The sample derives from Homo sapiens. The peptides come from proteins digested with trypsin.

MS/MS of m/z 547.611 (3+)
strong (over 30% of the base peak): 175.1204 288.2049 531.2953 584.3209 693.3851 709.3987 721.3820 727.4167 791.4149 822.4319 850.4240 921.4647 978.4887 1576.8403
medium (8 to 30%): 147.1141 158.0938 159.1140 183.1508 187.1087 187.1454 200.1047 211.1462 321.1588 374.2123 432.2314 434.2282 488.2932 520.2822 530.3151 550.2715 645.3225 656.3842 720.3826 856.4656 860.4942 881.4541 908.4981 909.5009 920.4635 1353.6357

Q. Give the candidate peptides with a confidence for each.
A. {"DRLAQHEAGLM(+15.99)DLR": "confident, 99%"}

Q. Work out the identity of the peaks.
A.
y1 175.1204
y2 288.2049
y4 550.2715
y6 720.3826
y7 791.4149
y8 920.4635
b5 584.3209
b6 721.3820
b7 850.4240
b8 921.4647
b9 978.4887
b12 1353.6357
y1-17 158.0938
y6-64 656.3842
y7-64 727.4167
y8-64 856.4656
a6 693.3851
a7 822.4319
internal AQ 200.1047

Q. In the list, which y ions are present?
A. y1, y2, y4, y6, y7 and y8.